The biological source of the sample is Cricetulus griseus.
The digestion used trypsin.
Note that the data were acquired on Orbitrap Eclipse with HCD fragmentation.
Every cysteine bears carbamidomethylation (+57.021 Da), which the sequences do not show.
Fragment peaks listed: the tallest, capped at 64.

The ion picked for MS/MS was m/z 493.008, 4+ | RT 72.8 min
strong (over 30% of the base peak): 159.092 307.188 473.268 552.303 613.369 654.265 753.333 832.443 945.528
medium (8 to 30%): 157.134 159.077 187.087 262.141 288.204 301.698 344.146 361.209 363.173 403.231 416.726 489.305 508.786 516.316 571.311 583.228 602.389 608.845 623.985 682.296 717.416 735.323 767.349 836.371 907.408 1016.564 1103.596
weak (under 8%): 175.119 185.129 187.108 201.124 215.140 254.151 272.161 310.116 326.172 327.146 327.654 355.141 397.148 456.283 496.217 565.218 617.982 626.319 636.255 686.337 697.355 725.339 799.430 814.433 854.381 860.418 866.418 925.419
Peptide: VDGHSWALSAIDDLKVDK
Assignment confidence: high
Mods: none
Theoretical neutral mass: 1967.9953 Da
Explained intensity: 60%
Backbone bonds with an ion: 13 of 17
Observed mass: 1968.003 Da
Residues whose order the peaks leave open: D2-S5, D17-K18
What each peak is:
832.44  y7
552.30  y10^2
159.09  imm(W)
753.33  b7
945.53  y8
473.27  y8^2
717.42  y6
508.79  y9^2
602.39  y5
1103.60  y10
157.13  internal-AL-CO
623.99  y17^3
489.31  y4
361.21  y3
1016.56  y9
735.32  b7-H2O
262.14  y2
416.73  y7^2
301.70  y5^2
159.08  internal-SA
608.85  y11^2
682.30  b6
344.15  internal-IDD
310.12  internal-DGH
814.43  y7-H2O
185.13  internal-AL
725.34  a7
254.15  internal-ALS-H2O
201.12  internal-LS
272.16  internal-ALS
397.15  internal-DGHS
496.22  b5
456.28  internal-DLKV
187.11  a2
866.42  b8